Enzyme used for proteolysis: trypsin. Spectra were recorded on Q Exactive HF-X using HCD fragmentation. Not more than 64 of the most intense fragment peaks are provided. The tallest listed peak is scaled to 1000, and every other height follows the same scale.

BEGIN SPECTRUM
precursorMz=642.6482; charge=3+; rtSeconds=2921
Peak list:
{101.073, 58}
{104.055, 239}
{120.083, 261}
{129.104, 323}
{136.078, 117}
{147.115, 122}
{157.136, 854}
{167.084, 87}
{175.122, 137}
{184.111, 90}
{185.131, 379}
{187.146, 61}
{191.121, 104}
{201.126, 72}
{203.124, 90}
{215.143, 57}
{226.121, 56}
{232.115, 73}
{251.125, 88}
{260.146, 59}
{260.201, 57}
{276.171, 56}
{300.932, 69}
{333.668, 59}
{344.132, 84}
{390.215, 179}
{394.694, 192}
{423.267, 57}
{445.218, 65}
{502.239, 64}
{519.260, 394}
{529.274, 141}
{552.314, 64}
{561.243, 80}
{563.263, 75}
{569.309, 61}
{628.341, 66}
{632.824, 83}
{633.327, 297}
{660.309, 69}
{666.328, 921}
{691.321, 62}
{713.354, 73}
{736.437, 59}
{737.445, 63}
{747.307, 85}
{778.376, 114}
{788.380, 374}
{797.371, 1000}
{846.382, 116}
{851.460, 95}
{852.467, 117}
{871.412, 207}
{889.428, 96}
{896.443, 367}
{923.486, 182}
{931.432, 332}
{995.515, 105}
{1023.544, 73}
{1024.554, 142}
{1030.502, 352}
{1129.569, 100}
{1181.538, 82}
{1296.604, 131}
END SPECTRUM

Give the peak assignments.
175.122 -> y1+, 276.171 -> y2+, 390.215 -> y3+, 519.260 -> y4+, 666.328 -> y5+, 333.668 -> y5++, 797.371 -> y6+, 896.443 -> y7+, 995.515 -> y8+, 1296.604 -> y11+, 778.376 -> y13++, 871.412 -> y15++, 185.131 -> b2+, 502.239 -> b5+, 931.432 -> b9+, 1030.502 -> b10+, 1129.569 -> b11+, 251.125 -> y4-H2O++, 157.136 -> a2+, 260.146 -> MK internal, 104.055 -> Imm-M, 120.083 -> Imm-F

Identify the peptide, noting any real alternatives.
- AIADMKDGEVVMFENTR (prob. 99%)